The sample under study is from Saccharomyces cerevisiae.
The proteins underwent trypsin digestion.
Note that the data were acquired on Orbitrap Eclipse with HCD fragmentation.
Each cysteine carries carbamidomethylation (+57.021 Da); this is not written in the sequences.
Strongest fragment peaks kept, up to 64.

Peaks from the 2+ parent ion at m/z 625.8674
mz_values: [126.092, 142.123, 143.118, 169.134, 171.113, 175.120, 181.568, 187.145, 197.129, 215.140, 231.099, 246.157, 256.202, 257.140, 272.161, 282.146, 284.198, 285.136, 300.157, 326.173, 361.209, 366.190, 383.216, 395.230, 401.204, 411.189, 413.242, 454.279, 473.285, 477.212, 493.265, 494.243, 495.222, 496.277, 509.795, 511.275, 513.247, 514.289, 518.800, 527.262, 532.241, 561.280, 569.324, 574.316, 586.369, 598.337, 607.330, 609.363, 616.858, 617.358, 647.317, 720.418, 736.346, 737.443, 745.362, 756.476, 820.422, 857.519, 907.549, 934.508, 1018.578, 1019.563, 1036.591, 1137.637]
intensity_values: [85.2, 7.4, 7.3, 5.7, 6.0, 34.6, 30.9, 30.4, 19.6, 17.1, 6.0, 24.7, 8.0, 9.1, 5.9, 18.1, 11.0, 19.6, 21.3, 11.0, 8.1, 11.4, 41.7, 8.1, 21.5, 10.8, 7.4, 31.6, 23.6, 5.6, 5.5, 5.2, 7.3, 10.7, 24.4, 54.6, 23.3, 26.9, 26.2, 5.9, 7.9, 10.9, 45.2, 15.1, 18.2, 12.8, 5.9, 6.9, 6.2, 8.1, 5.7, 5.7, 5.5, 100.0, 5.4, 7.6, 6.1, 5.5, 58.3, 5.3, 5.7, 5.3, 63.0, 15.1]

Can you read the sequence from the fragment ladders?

The neutral mass of the precursor (m/z 625.8674, 2+) is 1249.720 Da.

Reading from the C-terminal end, the y series starts at water plus a proton (19.018):
y1 175.120: +156.102 = R
y2 246.157: +71.037 = A
y3 383.216: +137.059 = H
y4 511.275: +128.059 = Q
y6 737.443: +226.168 = perhaps L/I + L/I
y(n) 907.549: +170.106 = a gap that fits A + V, or G + L/I (order open)
y(n) 1036.591: +129.042 = E
y(n) 1137.637: +101.046 = T
Beyond the last y ion, up to the whole peptide (MH+): 113.09 = L/I

We read the b series from the N-terminus, starting from a proton (1.007):
b2 215.140: +214.133 = a gap that fits L/I + T (order open)
b4 514.289: +299.149 = a gap that fits L/I + W (order open)

The steps fix LTE(170.106 Da)(226.168 Da)QHAR, where a mass stands for residues that they leave open. L stands for leucine or isoleucine, which have the same mass.

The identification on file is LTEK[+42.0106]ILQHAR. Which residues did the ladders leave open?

170.106 Da is K[+42.0106], whose residues add up to 170.106.
226.168 Da is IL, whose residues add up to 226.168.
Calculated mass 1249.714 Da; observed 1249.720 Da.

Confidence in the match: 99%
Peak assignments: {"imm. K(ac)-NH3": 126.09, "imm. K(ac)": 143.12, "y1+": 175.12, "a2+": 187.15, "b2-H2O+": 197.13, "b2+": 215.14, "int(TE)": 231.10, "y2+": 246.16, "int(K[+42.0106]I-CO)": 256.20, "int(EK[+42.0106]-CO)": 272.16, "int(EK[+42.0106]-H2O)": 282.15, "int(K[+42.0106]I)": 284.20, "int(EK[+42.0106])": 300.16, "b3-H2O+": 326.17, "y3-NH3+": 366.19, "y3+": 383.22, "int(EK[+42.0106]I-H2O)": 395.23, "int(TEK[+42.0106])": 401.20, "int(EK[+42.0106]I)": 413.24, "y7++": 454.28, "y4-H2O+": 493.27, "b4-H2O+": 496.28, "y8-H2O++": 509.80, "y4+": 511.28, "b4+": 514.29, "y8++": 518.80, "y9++": 569.32, "y5-NH3+": 607.33, "b5-H2O+": 609.36, "precursor-H2O++": 616.86, "precursor-NH3++": 617.36, "y6-NH3+": 720.42, "y6+": 737.44, "y7+": 907.55, "y8-H2O+": 1018.58, "y8-NH3+": 1019.56, "y8+": 1036.59, "y9+": 1137.64}